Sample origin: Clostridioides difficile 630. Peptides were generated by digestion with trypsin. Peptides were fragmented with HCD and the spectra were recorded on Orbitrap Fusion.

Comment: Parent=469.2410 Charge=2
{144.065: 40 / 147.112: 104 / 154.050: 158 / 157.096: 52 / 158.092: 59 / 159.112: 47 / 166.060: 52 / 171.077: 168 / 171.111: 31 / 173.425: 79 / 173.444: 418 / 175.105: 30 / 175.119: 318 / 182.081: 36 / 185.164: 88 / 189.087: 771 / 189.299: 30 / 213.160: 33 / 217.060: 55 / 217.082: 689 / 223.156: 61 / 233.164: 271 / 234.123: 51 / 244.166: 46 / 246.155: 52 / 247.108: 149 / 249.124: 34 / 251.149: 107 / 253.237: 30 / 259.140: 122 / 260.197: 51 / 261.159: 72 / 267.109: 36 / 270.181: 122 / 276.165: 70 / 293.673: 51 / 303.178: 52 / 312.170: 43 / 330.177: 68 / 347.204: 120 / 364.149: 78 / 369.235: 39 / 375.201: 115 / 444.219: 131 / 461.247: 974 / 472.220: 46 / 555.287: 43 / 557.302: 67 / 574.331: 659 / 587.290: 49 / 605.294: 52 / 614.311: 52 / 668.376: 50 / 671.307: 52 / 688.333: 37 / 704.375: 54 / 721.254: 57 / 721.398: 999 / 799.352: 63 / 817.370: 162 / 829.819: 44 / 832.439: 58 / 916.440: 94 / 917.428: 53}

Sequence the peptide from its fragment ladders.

The precursor appears at m/z 469.2410 with charge 2+; its neutral mass is 936.467 Da.

y fragments, read from the C-terminus, starting with one water and one proton (19.018):
y1 175.119: +156.101 = R
y2 276.165: +101.046 = T
y3 347.204: +71.039 = A
y4 461.247: +114.043 = N
y5 574.331: +113.084 = L/I
y6 721.398: +147.067 = F
Interval from the last y ion to the full peptide (MH+): 216.08 = tentatively C + L/I, or D + T, or E + S, order unknown

b-ion ladder, read starting at the N-terminus, from a single proton (1.007):
b2 217.082: +216.075 = tentatively C + L/I, or D + T, or E + S, order unknown
b3 364.149: +147.067 = F

Partial sequence: [gap 216.075]FLNATR. Any L could be I.

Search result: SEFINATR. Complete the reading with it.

216.075: SE, 216.075 by calculation
The whole peptide comes to 936.466 Da, against 936.467 measured.

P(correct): 99%
Marked peaks: 175.119 y1, 276.165 y2, 347.204 y3, 461.247 y4, 574.331 y5, 721.398 y6, 217.082 b2, 364.149 b3, 158.092 y1-17, 259.140 y2-17, 330.177 y3-17, 444.219 y4-17, 557.302 y5-17, 704.375 y6-17, 189.087 a2, 233.164 int. FI-28, 261.159 int. FI, 375.201 int. FIN